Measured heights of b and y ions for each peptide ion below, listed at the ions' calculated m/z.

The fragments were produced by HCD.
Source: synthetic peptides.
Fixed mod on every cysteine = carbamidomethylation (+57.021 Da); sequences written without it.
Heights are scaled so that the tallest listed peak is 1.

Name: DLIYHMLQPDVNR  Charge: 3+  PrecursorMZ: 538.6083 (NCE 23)
1014.508 <0.12> (b8)
972.493 <0.03> (y8)
886.449 <0.21> (b7)
841.453 <0.02> (y7)
773.365 <0.07> (b6)
749.895 <0.01> (y12(2+))
728.369 <0.06> (y6)
693.353 <0.69> (y11(2+))
642.325 <0.02> (b5)
636.811 <0.31> (y10(2+))
600.310 <1.00> (y5)
555.280 <0.08> (y9(2+))
507.758 <0.12> (b8(2+))
503.257 <0.04> (y4)
443.728 <0.03> (b7(2+))
388.230 <0.06> (y3)
387.186 <0.01> (b6(2+))
364.688 <0.02> (y6(2+))
342.202 <0.07> (b3)
300.659 <0.42> (y5(2+))
289.162 <0.02> (y2)
229.118 <0.28> (b2)
175.119 <0.01> (y1)

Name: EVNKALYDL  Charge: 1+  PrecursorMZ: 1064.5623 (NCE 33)
818.441 <0.15> (b7)
722.408 <0.11> (y6)
655.377 <0.40> (b6)
542.293 <1.00> (b5)
471.256 <0.29> (b4)
343.161 <0.25> (b3)
229.118 <0.20> (b2)

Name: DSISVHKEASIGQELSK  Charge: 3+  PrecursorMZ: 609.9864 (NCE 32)
1189.642 <0.18> (y11)
1061.547 <0.30> (y10)
1054.516 <0.03> (b10)
967.484 <0.03> (b9)
932.505 <0.20> (y9)
861.468 <0.24> (y8)
856.963 <0.03> (y16(2+))
813.446 <0.32> (y15(2+))
774.436 <0.19> (y7)
767.405 <0.02> (b7)
756.904 <1.00> (y14(2+))
713.388 <0.17> (y13(2+))
663.854 <0.57> (y12(2+))
661.352 <0.72> (y6)
639.310 <0.06> (b6)
604.330 <0.08> (y5)
595.325 <0.14> (y11(2+))
527.762 <0.02> (b10(2+))
484.246 <0.03> (b9(2+))
476.271 <0.10> (y4)
448.727 <0.06> (b8(2+))
403.182 <0.07> (b4)
347.229 <0.13> (y3)
316.150 <0.03> (b3)
234.145 <0.21> (y2)
203.066 <0.25> (b2)
147.113 <0.12> (y1)

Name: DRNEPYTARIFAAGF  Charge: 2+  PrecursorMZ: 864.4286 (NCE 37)
1456.722 <0.09> (y13)
1342.679 <0.06> (y12)
1213.636 <0.77> (y11)
1116.584 <0.09> (y10)
953.520 <0.12> (y9)
947.422 <0.07> (b8)
876.385 <0.09> (b7)
852.473 <0.11> (y8)
806.915 <1.00> (y14(2+))
781.889 <0.08> (b14(2+))
781.436 <0.05> (y7)
775.337 <0.14> (b6)
753.378 <0.03> (b13(2+))
717.860 <0.06> (b12(2+))
682.341 <0.04> (b11(2+))
612.274 <0.03> (b5)
607.322 <0.03> (y11(2+))
552.265 <0.22> (b9(2+))
515.221 <0.55> (b4)
474.215 <0.03> (b8(2+))
438.696 <0.03> (b7(2+))
386.178 <0.11> (b3)
365.182 <0.03> (y4)
294.145 <0.09> (y3)
272.135 <0.24> (b2)
223.108 <0.31> (y2)
166.086 <0.28> (y1)

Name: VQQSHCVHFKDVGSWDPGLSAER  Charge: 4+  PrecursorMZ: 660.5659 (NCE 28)
1032.971 <0.05> (b18(2+))
976.442 <0.04> (b8)
955.934 <0.42> (b16(2+))
898.420 <0.11> (b15(2+))
844.416 <0.09> (y8)
805.381 <0.18> (b14(2+))
779.367 <0.04> (b21(3+))
761.865 <0.05> (b13(2+))
740.314 <0.04> (b6)
733.354 <0.07> (b12(2+))
729.389 <0.72> (y7)
726.678 <0.04> (b19(3+))
688.983 <0.09> (b18(3+))
637.625 <0.59> (b16(3+))
632.336 <0.37> (y6)
599.283 <0.07> (b15(3+))
575.315 <0.13> (y5)
537.256 <0.02> (b14(3+))
488.725 <0.02> (b8(2+))
462.231 <0.32> (y4)
422.712 <0.09> (y8(2+))
375.199 <0.06> (y3)
365.198 <1.00> (y7(2+))
356.193 <0.05> (b3)
228.134 <0.11> (b2)
175.119 <0.06> (y1)